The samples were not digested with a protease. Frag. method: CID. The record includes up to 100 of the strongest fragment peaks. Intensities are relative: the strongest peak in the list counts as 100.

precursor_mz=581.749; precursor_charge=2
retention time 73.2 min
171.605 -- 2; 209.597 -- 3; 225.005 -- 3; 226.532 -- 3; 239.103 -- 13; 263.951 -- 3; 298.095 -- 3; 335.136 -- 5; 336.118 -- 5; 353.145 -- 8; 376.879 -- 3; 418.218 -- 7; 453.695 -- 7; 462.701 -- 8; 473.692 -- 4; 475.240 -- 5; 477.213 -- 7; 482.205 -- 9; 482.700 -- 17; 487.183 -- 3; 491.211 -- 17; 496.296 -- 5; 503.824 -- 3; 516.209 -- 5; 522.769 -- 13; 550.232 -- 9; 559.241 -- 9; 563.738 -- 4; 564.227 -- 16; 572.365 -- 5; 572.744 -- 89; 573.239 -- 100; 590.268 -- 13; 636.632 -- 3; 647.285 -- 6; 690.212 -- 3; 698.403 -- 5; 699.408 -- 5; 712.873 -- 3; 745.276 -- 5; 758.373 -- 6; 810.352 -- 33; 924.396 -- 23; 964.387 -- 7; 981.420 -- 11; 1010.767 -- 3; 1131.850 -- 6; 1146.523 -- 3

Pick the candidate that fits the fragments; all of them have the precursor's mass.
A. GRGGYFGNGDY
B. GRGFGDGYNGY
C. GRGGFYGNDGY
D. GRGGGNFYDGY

B: GRGFGDGYNGY. How many b and y ions match? 2 for A, 13 for B, 6 for C and 5 for D.

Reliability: very strong, 99%
Fragment ions:
- y2, 239.103
- y3-H2O, 335.136
- y3-NH3, 336.118
- y3, 353.145
- b4, 418.218
- b9-H2O++, 453.695
- b9++, 462.701
- b5, 475.240
- b10-H2O++, 482.205
- b10-NH3++, 482.700
- b10++, 491.211
- y4, 516.209
- precursor-H2O++, 572.744
- b6, 590.268
- b7, 647.285
- y7, 745.276
- b8, 810.352
- b9, 924.396
- b10-NH3, 964.387
- b10, 981.420